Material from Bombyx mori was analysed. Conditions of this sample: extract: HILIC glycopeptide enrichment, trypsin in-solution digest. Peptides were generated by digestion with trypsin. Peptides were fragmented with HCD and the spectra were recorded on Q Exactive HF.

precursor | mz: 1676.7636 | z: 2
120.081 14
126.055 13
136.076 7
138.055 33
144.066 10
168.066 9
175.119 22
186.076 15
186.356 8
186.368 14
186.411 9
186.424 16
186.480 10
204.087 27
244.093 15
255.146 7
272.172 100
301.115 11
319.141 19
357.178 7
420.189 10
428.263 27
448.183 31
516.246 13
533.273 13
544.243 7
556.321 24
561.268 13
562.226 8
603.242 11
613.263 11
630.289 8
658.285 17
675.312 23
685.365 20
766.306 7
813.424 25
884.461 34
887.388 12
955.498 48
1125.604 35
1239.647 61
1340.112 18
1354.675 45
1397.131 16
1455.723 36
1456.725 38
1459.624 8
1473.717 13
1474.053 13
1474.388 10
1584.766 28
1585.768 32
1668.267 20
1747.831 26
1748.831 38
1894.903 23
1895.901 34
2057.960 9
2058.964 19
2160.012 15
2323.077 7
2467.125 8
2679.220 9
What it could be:
#1 FGNEINPDGSYTYFYETN(deam)NGIAAQEQGVPR [good]
#2 FGNEINPDGSYTYFYETNN(deam)GIAAQEQGVPR [speculative]
Same sequence; the site is what is uncertain.
Mods: deamidation on N18
Elemental formula: C148H210N38O52
Theoretical neutral mass: 3351.4956 Da
Precursor mass error: +5.1 ppm
Matched intensity: 73%
Organism: Bombyx mori
Neutral mass: 3351.513 Da
Order not fixed by the main ion series: F1-N3, P7-D8, G9-T12, G20-I21, G27-V28
Labelled peaks for the first candidate:
120.081 14 "Imm-F"
126.055 13 "unassigned"
136.076 7 "Imm-Y"
138.055 33 "unassigned"
144.066 10 "unassigned"
168.066 9 "unassigned"
175.119 22 "y1"
186.076 15 "unassigned"
186.356 8 "unassigned"
186.368 14 "unassigned"
186.411 9 "unassigned"
186.424 16 "unassigned"
186.480 10 "unassigned"
204.087 27 "unassigned"
244.093 15 "internal-NE"
255.146 7 "y2-NH3"
272.172 100 "y2"
301.115 11 "internal-GNE"
319.141 19 "b3"
357.178 7 "internal-NEI"
420.189 10 "a4"
428.263 27 "y4"
448.183 31 "b4"
516.246 13 "unassigned"
533.273 13 "a5"
544.243 7 "b5-NH3"
556.321 24 "y5"
561.268 13 "b5"
562.226 8 "unassigned"
603.242 11 "internal-YFYE"
613.263 11 "unassigned"
630.289 8 "unassigned"
658.285 17 "b6-NH3"
675.312 23 "b6"
685.365 20 "y6"
766.306 7 "unassigned"
813.424 25 "y7"
884.461 34 "y8"
887.388 12 "b8"
955.498 48 "y9"
1125.604 35 "y11"
1239.647 61 "y12"
1340.112 18 "unassigned"
1354.675 45 "y13"
1397.131 16 "unassigned"
1455.723 36 "y14"
1456.725 38 "y14 isotope"
1459.624 8 "unassigned"
1473.717 13 "unassigned"
1474.053 13 "unassigned"
1474.388 10 "unassigned"
1584.766 28 "y15"
1585.768 32 "y15 isotope"
1668.267 20 "unassigned"
1747.831 26 "y16"
1748.831 38 "y16 isotope"
1894.903 23 "y17"
1895.901 34 "y17 isotope"
2057.960 9 "y18"
2058.964 19 "y18 isotope"
2160.012 15 "unassigned"
2323.077 7 "unassigned"
2467.125 8 "unassigned"
2679.220 9 "unassigned"